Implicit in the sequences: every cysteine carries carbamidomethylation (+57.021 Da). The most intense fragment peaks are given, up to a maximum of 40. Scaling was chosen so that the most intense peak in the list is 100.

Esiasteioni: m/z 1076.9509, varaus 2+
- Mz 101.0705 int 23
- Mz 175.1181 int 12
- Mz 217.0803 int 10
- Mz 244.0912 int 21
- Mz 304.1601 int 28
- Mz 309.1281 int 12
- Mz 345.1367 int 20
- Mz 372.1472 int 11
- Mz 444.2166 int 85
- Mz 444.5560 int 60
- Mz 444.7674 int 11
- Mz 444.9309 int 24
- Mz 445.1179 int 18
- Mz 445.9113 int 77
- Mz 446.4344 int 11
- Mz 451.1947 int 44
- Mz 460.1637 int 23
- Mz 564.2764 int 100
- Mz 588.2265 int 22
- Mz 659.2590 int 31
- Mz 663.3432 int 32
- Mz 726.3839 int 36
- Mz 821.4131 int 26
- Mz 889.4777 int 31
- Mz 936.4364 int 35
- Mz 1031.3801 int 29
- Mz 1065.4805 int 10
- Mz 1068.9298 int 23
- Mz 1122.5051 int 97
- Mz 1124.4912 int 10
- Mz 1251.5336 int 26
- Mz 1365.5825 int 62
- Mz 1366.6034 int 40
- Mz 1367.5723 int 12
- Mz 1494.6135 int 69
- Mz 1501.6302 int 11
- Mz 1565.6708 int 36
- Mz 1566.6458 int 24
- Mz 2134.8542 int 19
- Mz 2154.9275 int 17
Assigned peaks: y4 = 564.2764, y10 = 1122.5051, y13 = 1494.6135, y12 = 1365.5825, y3 = 451.1947, y14 = 1565.6708, y8 = 936.4364, y5 = 663.3432, b6 = 659.2590, b9 = 1031.3801, y2 = 304.1601, y7 = 821.4131, y11 = 1251.5336, b4 = 460.1637, imm. Q = 101.0705, b5 = 588.2265, internal QD = 244.0912, b3 = 345.1367, y1 = 175.1181, internal QDQ = 372.1472, y9 = 1065.4805, b2 = 217.0803
Candidates, best first: {"SEQDQAENEGEDSAVLM(ox)ER": "99%"}
Chemical formula: C83H133N25O40S | Precursor mass error: +0.5 ppm | Matched intensity: 59% | Bonds covered: 16 of 18

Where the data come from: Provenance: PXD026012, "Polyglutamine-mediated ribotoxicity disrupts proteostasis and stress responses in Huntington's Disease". The study's record names Homo sapiens and Mus musculus. Conditions of this sample: method: HCD, Orbitrap MS/MS peak list (MaxQuant). The protein sample was treated with trypsin for digestion. Charge deconvolution was applied to those fragments whose charge was readable.